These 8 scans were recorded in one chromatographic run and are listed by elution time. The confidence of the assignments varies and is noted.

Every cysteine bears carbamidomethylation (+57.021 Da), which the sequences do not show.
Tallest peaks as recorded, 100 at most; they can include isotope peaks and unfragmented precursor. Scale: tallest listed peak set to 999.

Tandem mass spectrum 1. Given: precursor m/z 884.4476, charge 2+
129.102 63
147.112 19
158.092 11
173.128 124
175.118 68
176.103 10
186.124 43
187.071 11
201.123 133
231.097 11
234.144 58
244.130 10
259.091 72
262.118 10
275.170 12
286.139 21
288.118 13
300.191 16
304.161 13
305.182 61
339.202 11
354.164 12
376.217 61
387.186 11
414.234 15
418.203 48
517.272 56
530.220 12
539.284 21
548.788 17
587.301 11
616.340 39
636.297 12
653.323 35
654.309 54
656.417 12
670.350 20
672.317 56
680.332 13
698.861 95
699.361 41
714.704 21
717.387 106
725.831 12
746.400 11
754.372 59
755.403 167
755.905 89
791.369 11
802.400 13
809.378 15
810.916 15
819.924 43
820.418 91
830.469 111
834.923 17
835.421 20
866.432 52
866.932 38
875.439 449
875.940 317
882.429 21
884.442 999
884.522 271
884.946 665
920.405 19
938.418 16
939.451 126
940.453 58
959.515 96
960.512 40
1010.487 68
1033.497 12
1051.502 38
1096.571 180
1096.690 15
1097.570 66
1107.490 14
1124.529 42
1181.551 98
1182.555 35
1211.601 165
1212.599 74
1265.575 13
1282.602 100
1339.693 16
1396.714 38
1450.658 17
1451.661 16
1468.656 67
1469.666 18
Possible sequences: none found

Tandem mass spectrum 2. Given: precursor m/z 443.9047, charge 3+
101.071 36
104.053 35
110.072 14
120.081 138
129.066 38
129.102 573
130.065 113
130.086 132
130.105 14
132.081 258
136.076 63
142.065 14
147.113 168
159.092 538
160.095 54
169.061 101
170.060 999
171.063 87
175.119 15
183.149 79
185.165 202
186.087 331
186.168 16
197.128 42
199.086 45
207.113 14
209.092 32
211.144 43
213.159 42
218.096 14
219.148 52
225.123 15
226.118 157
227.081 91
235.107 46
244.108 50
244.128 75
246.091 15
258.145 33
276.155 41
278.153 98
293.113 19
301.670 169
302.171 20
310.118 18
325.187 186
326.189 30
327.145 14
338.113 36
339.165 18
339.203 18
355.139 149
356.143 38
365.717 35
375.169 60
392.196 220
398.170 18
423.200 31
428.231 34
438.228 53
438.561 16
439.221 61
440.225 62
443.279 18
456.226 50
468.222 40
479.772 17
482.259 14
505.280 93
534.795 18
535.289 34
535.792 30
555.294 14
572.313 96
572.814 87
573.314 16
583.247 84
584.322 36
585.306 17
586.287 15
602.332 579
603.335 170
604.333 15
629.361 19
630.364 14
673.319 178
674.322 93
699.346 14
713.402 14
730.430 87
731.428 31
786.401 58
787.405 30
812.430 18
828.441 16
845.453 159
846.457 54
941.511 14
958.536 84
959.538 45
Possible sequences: unidentified

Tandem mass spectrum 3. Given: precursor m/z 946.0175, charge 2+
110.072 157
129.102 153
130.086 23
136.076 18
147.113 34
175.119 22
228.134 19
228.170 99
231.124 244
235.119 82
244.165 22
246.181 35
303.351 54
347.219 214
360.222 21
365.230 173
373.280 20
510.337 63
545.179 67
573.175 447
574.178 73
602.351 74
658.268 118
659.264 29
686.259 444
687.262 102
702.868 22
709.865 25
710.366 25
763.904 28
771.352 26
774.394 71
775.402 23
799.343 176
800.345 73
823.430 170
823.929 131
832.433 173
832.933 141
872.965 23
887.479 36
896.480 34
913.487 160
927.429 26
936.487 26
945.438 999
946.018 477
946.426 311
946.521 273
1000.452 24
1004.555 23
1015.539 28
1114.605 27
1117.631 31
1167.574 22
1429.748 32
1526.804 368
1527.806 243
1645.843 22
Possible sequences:
1) VKHPSE[Methyl]IVNVGDEINVK - tentative
2) VKHPSEIVNVGD[Methyl]EINVK - doubtful
The fragments leave the site open.
Fragment assignments under the best match: 110.072 imm H; 129.102 y1-H2O+; 130.086 y1-NH3+; 147.113 y1+; 228.134 int IN; 228.170 b2+; 235.119 int HP; 246.181 y2+; 347.219 b3-H2O+; 360.222 y3+; 365.230 b3+; 602.351 y5+; 709.865 b13++; 710.366 b13++ 13C; 763.904 y14++; 774.394 y7+; 775.402 y7+ 13C; 823.430 b15++; 823.929 b15++ 13C; 832.433 y15++; 832.933 y15++ 13C; 872.965 b16++; 887.479 y16-H2O++; 896.480 y16++; 946.018 precursor++; 946.521 precursor++ 13C; 1117.631 b10+; 1429.748 y13+; 1526.804 y14+; 1527.806 y14+ 13C; 1645.843 b15+

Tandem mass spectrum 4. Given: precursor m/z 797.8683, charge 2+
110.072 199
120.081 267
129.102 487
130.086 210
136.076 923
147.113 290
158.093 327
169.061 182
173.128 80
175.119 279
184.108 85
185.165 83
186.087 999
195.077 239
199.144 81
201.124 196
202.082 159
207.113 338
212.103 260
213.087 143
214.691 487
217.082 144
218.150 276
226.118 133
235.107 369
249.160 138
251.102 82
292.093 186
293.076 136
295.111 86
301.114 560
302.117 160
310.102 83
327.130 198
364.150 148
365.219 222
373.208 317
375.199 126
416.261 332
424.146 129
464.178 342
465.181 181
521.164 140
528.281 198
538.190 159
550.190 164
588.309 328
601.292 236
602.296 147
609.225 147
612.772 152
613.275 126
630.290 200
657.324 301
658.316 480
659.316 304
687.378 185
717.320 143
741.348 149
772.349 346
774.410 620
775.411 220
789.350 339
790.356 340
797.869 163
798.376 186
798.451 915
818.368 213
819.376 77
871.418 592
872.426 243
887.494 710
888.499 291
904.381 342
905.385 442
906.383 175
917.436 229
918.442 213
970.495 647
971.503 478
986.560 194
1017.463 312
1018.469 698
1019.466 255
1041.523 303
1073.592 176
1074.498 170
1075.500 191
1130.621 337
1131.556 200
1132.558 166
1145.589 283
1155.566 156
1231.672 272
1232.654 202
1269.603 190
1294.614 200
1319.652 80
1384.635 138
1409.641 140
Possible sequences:
1) NADYIIDMGPEGGNK via the M+1 peak - confident
Modified residues: none
Matched intensity: 33%
Fragment assignments: 129.102 y1-H2O+; 130.086 y1-NH3+; 136.076 imm Y; 147.113 y1+; 158.093 a2+; 169.061 b2-NH3+; 186.087 b2+; 301.114 b3+; 302.117 b3+ 13C; 375.199 y4+; 464.178 b4+; 465.181 b4+ 13C; 601.292 y6+; 602.296 y6+ 13C; 658.316 y7+; 659.316 y7+ 13C; 789.350 y8+; 790.356 y8+ 13C; 904.381 y9+; 905.385 y9+ 13C; 906.383 y9+ 13C2; 1017.463 y10+; 1018.469 y10+ 13C; 1019.466 y10+ 13C2

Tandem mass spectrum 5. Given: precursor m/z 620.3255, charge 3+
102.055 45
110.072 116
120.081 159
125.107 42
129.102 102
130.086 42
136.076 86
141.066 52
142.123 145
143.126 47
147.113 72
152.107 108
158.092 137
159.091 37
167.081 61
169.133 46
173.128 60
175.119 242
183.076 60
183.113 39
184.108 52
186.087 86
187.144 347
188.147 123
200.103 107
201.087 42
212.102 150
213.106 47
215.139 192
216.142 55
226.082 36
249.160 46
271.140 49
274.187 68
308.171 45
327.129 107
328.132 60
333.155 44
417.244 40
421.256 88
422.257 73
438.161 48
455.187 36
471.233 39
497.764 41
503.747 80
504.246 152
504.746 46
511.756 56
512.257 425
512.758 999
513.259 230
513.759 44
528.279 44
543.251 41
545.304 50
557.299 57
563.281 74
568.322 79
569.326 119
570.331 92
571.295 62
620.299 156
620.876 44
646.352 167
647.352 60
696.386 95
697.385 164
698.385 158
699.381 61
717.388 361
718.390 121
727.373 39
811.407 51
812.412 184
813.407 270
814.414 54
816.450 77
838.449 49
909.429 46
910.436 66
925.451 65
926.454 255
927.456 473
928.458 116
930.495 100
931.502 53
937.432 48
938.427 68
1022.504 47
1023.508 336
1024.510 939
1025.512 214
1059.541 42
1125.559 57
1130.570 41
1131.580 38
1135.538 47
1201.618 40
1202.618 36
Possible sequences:
1) AQASGQLAAENVATQLER via the M+2 peak - confident
Modified residues: none
Matched intensity: 23%
Fragment assignments: 102.055 imm E; 158.092 y1-NH3+; 175.119 y1+; 183.076 b2-NH3+; 200.103 b2+; 271.140 b3+; 417.244 y3+; 528.279 y4-NH3+; 543.251 b6+; 545.304 y4+; 646.352 y5+; 647.352 y5+ 13C; 699.381 a8+; 717.388 y6+; 718.390 y6+ 13C; 727.373 b8+; 816.450 y7+; 927.456 b10+; 928.458 b10+ 13C; 930.495 y8+; 931.502 y8+ 13C; 1059.541 y9+; 1130.570 y10+; 1131.580 y10+ 13C; 1201.618 y11+; 1202.618 y11+ 13C

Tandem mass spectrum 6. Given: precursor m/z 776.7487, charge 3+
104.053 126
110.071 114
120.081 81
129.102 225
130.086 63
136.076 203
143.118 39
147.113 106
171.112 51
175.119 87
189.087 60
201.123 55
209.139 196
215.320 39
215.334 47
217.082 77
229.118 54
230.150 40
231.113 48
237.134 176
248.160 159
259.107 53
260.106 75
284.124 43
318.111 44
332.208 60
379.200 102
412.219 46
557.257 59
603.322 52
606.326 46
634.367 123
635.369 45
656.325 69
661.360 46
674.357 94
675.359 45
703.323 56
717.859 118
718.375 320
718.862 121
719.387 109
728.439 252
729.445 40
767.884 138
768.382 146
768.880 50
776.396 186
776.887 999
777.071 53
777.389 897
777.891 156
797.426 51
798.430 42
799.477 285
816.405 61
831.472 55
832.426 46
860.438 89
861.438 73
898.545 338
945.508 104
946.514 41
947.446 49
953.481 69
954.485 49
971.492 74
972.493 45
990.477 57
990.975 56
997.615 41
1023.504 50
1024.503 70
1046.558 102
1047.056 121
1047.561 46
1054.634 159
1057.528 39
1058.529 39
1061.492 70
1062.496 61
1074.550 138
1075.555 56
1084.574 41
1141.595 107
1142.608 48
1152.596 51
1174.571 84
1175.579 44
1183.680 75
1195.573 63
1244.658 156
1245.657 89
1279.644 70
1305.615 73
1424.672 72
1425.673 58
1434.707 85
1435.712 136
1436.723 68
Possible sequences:
1) HVIGLNYSSIGIENIGGK[Methyl]SNNK - fairly confident
Modified residues: methylation on K18
Matched intensity: 30%
Fragment assignments: 110.071 imm H; 129.102 y1-H2O+; 130.086 y1-NH3+; 136.076 imm Y; 147.113 y1+; 209.139 a2+; 237.134 b2+; 332.208 b3-H2O+; 634.367 b6+; 635.369 b6+ 13C; 661.360 y6+; 718.375 y7+; 797.426 b7+; 798.430 b7+ 13C; 831.472 y8+; 945.508 y9+; 946.514 y9+ 13C; 953.481 b9-H2O+; 954.485 b9-H2O+ 13C; 971.492 b9+; 972.493 b9+ 13C; 1046.558 y20++; 1047.056 y20++ 13C; 1047.561 y20++ 13C2; 1057.528 y10-NH3+; 1058.529 y10-NH3+ 13C; 1074.550 y10+; 1075.555 y10+ 13C; 1084.574 b10+; 1141.595 b11+; 1142.608 b11+ 13C; 1244.658 y12+; 1245.657 y12+ 13C

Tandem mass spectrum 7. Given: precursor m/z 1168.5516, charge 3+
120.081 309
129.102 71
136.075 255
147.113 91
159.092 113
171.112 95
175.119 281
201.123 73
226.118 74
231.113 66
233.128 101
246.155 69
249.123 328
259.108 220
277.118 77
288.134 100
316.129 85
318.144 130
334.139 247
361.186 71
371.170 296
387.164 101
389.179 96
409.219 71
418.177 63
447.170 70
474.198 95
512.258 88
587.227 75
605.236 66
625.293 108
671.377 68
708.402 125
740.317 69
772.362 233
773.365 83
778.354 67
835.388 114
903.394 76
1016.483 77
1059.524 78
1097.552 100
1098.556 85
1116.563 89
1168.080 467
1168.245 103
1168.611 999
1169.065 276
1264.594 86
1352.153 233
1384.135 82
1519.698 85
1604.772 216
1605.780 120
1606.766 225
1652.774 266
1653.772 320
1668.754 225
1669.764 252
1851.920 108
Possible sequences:
1) EFGMSALM[Oxidation]NGVALHGGFIPYGATFLMFSEYAR via the M+3 peak - fairly confident
Modified residues: oxidation on M8
Matched intensity: 40%
Fragment assignments: 120.081 imm F; 136.075 imm Y; 171.112 int VA; 175.119 y1+; 246.155 y2+; 249.123 a2+; 259.108 b2-H2O+; 277.118 b2+; 316.129 b3-H2O+; 318.144 int PYG; 334.139 b3+; 389.179 int PYGA; 409.219 y3+; 418.177 int M[Oxidation]NGV; 447.170 b4-H2O+; 605.236 b6-H2O+; 625.293 y5+; 772.362 y6+; 773.365 y6+ 13C; 903.394 y7+; 1016.483 y8+; 1264.594 y10+; 1652.774 y14+; 1653.772 y14+ 13C

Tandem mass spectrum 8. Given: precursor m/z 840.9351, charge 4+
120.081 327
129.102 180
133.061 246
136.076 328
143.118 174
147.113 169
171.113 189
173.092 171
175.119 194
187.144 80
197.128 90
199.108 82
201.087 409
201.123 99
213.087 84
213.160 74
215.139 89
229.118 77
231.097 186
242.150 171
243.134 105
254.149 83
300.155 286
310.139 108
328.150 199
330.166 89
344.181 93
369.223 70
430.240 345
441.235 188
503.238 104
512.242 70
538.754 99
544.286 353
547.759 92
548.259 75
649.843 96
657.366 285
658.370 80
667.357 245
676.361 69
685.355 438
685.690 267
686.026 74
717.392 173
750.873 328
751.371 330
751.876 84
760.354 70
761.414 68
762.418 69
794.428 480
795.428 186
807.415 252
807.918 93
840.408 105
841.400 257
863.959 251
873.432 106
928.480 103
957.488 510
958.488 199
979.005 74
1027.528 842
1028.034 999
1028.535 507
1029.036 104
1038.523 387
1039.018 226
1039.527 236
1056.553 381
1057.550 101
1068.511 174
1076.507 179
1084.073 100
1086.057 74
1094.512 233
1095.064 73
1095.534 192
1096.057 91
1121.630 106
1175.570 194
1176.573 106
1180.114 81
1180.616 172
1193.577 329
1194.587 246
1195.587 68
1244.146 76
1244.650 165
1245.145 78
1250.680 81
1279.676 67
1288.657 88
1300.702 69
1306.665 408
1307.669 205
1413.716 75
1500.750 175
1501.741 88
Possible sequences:
1) EAVM[Oxidation]TEVIKAVIPAELFSDDIIYHINPTGR via the M+3 peak - fairly confident
Modified residues: oxidation on M4
Matched intensity: 30%
Fragment assignments: 120.081 imm F; 136.076 imm Y; 173.092 a2+; 175.119 y1+; 201.087 b2+; 300.155 b3+; 330.166 int TEV; 430.240 y4+; 544.286 y5+; 649.843 y11++; 657.366 y6+; 658.370 y6+ 13C; 750.873 y13++; 751.371 y13++ 13C; 751.876 y13++ 13C2; 794.428 y7+; 795.428 y7+ 13C; 957.488 y8+; 958.488 y8+ 13C; 1086.057 y19++; 1300.702 b12+; 1413.716 y12+; 1500.750 y13+; 1501.741 y13+ 13C

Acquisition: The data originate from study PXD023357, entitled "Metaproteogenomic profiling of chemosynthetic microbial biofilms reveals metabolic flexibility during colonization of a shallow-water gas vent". Recorded for this sample: organism: microbial mat metagenome (Epsilon- and Gammaproteobacteria); material: filamentous microbial biofilm; setting: shallow-water marine gas vent, about 3 m depth; extract: total protein, Laemmli buffer and urea, in-gel trypsin digest; method: label-free nanoLC-MS/MS, C18, Q Exactive HF, data-dependent acquisition. The digestion used trypsin.